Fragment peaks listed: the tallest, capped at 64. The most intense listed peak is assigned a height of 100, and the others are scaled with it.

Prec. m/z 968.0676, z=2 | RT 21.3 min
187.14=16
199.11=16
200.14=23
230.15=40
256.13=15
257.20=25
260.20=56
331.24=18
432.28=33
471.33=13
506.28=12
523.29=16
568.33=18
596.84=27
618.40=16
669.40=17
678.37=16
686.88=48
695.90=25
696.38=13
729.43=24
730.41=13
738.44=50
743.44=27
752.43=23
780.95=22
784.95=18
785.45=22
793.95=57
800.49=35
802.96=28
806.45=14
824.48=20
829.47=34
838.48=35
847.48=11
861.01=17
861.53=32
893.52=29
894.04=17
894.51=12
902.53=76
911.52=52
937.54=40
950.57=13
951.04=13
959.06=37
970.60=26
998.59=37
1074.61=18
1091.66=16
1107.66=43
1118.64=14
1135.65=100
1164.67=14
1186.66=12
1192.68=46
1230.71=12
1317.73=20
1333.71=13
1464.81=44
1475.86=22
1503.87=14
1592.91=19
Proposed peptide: LTKKFSRHHGPTITAKL (99%)
Modified residues: none
Elemental formula: C88H147N27O22
Monoisotopic mass: 1934.1214 Da
Precursor mass error: -0.4 ppm
Intensity explained: 78%
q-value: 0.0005
From protein: Protein AMBP (AMBP, P02760)
Protein positions: 134-150
Residues the ladder does not order: P11-T12
What each peak is:
187.14,a2
199.11,int. PT
200.14,int. AK
230.15,int. TK
256.13,int. GPT
257.20,int. KK
260.20,y2
331.24,y3
432.28,y4
471.33,b4
568.33,b9^2
596.84,b10^2
618.40,b5
686.88,b12-H2O^2
695.90,b12^2
743.44,b13-H2O^2
752.43,b13^2
793.95,b14-H2O^2
800.49,y8
802.96,b14^2
829.47,b15-H2O^2
838.48,b15^2
861.01,y15^2
861.53,b7
893.52,b16-H2O^2
902.53,b16^2
911.52,y16^2
937.54,y9
959.06,precursor-H2O^2
970.60,a8
998.59,b8
1074.61,y10
1107.66,a9
1118.64,b9-NH3
1135.65,b9
1192.68,b10
1230.71,y11
1317.73,y12
1464.81,y13
1475.86,a13
1503.87,b13
1592.91,y14

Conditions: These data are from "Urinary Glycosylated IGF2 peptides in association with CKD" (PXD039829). Sample species: Homo sapiens. Sample details: material: urine; method: CE-MS/MS, Orbitrap Velos, positive mode, HCD. There was no protease digestion in this experiment.